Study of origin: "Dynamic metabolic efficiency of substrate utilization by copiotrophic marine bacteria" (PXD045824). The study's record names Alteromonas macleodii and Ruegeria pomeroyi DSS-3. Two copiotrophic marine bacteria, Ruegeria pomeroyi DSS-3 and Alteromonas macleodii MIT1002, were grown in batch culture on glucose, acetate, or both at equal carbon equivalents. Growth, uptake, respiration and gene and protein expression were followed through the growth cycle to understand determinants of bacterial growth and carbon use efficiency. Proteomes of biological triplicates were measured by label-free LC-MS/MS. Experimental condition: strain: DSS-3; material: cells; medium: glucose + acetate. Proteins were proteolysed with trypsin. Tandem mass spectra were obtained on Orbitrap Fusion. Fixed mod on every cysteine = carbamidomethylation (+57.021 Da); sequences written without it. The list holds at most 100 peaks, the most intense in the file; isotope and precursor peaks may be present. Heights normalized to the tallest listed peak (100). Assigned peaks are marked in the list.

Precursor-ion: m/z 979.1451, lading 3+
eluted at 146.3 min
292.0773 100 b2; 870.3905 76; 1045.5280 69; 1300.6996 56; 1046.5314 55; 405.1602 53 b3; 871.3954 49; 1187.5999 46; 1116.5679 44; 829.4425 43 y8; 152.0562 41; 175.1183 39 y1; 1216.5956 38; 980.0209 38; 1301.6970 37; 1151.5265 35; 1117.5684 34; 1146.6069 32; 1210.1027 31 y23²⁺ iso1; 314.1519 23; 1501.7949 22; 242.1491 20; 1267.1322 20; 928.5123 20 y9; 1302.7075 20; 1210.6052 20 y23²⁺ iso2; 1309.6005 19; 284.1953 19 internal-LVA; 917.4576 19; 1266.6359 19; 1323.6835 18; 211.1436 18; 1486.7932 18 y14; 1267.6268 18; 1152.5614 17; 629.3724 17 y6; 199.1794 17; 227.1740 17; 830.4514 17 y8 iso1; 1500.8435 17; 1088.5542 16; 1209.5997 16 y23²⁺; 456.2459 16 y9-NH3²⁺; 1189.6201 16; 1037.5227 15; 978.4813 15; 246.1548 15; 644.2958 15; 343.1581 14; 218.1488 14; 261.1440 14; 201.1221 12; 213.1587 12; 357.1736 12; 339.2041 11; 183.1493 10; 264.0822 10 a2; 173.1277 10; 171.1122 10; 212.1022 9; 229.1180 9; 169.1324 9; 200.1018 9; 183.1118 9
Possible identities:
  MCILDETDSGLDVDAMKLVAEGVNALR	probable, 90%
Elemental formula: C122H207N33O44S3 | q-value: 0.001 | Protein match: FeS assembly ATPase SufC (sufC, Q5LRV5) | Residues: 168-194 | Measured neutral mass: 2934.413 Da | Order taken from the database: M1-C2, D5-V13, D14-L18, A20-E21, G22-L26
Likely co-fragmented peptide: ALGDVTVLAAGASAAAAGEAAAK/2 at m/z 978.52, with 218.1488 is y2, 242.1491 is b3, 357.1736 is b4, 1045.5280 is y13, 1187.5999 is y15